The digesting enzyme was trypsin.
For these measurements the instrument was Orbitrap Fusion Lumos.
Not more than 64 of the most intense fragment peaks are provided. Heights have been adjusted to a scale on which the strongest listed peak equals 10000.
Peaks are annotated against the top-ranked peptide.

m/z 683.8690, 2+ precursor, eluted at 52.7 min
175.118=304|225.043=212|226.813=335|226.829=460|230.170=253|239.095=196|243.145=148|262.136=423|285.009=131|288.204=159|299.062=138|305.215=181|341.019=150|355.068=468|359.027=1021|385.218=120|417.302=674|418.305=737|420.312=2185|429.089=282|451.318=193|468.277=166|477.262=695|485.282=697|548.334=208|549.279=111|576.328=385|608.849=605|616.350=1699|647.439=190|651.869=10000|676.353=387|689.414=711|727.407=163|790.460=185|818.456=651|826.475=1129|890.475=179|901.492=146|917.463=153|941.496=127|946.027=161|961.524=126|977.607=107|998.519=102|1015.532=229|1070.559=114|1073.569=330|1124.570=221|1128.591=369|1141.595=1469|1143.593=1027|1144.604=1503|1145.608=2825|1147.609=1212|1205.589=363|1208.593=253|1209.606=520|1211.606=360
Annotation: 175.118 -> y1+; 288.204 -> y2+; 305.215 -> cleaved tag; 385.218 -> y3-NH3+; 477.262 -> b2+; 485.282 -> y4-CH4SO+; 548.334 -> a3+; 549.279 -> y4+; 576.328 -> b3+; 651.869 -> precursor-CH4SO++; 689.414 -> b4+; 727.407 -> y6-CH4SO+; 790.460 -> a5+; 818.456 -> b5+; 826.475 -> y7-CH4SO+; 890.475 -> y7+; 901.492 -> b6-CH4SO+; 1015.532 -> b7-CH4SO+
Candidate: [+304.2071]-GDVLEM[+15.9949]NIR
Chance of being right: 90%
Also possible: none
Modified residues: a TMTpro tag on the N-terminus and oxidation on M6 | Share of listed intensity explained: 42% | Bond coverage: 6 of 8 | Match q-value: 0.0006 | Precursor neutral mass: 1365.723 Da | Order taken from the database: G1-D2, M6-N7